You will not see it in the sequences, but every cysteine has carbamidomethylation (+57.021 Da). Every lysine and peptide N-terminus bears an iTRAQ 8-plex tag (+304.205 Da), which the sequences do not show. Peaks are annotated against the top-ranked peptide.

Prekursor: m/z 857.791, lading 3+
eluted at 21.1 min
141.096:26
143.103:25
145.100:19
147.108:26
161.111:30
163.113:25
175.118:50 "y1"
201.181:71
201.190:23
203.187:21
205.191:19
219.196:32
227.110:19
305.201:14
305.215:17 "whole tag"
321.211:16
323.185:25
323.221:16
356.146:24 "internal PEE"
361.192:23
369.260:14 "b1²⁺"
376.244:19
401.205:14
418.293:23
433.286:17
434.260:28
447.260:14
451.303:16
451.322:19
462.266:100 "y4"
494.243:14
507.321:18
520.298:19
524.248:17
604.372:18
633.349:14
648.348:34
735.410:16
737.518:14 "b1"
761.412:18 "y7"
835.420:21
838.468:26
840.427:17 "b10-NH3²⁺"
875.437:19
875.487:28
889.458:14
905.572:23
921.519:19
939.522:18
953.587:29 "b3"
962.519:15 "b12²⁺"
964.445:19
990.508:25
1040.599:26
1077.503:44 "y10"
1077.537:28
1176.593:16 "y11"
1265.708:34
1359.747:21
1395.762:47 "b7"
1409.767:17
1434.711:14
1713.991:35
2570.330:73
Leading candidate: KSESPEEVSDNLADSLSR 90%
Mods: only the fixed ones | Elemental formula: C93[13C]14H179N29[15N]2O41 | Calculated mass: 2570.3285 Da | Matched intensity: 25% | Backbone bonds with an ion: 8 of 17 | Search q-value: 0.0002 | Protein: Uncharacterized protein (Ahy_A01g001768, A0A445EPD7) | Protein positions: 506-523 | Species: Arachis hypogaea | Measured neutral mass: 2570.351 Da | Order not fixed by the main ion series: S2-E3, S4-E7, S9-N11, A13-D14, S15-S17

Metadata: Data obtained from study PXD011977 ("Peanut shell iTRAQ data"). Taxonomy: Arachis hypogaea. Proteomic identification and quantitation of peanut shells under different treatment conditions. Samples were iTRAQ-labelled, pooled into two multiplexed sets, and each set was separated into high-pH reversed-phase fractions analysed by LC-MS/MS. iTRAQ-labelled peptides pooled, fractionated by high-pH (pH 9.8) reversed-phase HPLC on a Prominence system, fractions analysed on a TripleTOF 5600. The sample: run type: fraction series; material: shell; extract: high-pH reversed-phase peptide fraction; itraq channels: mixed treatment conditions. The protein sample was treated with trypsin for digestion. MS instrument: TripleTOF 5600.